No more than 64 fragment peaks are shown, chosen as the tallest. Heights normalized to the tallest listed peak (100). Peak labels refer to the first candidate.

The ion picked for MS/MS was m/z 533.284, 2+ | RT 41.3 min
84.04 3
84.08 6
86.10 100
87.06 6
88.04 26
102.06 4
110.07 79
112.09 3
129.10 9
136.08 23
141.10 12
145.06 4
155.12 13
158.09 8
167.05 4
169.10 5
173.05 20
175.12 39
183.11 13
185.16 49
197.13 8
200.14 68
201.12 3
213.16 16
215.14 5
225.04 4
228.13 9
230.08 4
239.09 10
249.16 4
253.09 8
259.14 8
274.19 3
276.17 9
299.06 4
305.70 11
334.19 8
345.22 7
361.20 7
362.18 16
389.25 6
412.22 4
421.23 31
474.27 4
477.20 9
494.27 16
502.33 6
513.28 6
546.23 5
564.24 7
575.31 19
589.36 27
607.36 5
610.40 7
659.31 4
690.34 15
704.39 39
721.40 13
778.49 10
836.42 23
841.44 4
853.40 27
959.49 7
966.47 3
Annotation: 175.12 [y1 +R], 276.17 [y2 +T], 389.25 [y3 +I], 502.33 [y4 +L], 589.36 [y5 +S], 704.39 [y6 +D], 421.23 [y7++ +H], 362.18 [b3 +[Gln->pyro-Glu]-QIH], 477.20 [b4 +D], 564.24 [b5 +S], 158.09 [y1-NH3], 259.14 [y2-NH3], 412.22 [y7-H2O++], 546.23 [b5-H2O], 659.31 [b6-H2O], 84.04 [a1], 197.13 [a2], 334.19 [a3], 183.11 [internal SL-H2O], 201.12 [internal SL], 215.14 [internal IT], 253.09 [internal HD], 86.10 [imm. L/I], 88.04 [imm. D], 110.07 [imm. H], 112.09 [imm. R-NH3]
Suggested sequence: [Gln->pyro-Glu]-QIHDSLITR
Chance of being right: 99%
Backbone bonds with an ion: 7 of 8
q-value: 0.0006
Organism: Nitrospira moscoviensis
Observed mass: 1064.553 Da
Likely co-fragmented peptide: NIDNLGYVR (2+), giving 228.13 [b2], 274.19 [y2], 494.27 [y4], 607.36 [y5], 721.40 [y6], 836.42 [y7]

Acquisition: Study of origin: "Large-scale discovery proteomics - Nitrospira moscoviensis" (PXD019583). Sample organism: Nitrospira moscoviensis. The digest was prepared with trypsin. Spectra were acquired on Q Exactive.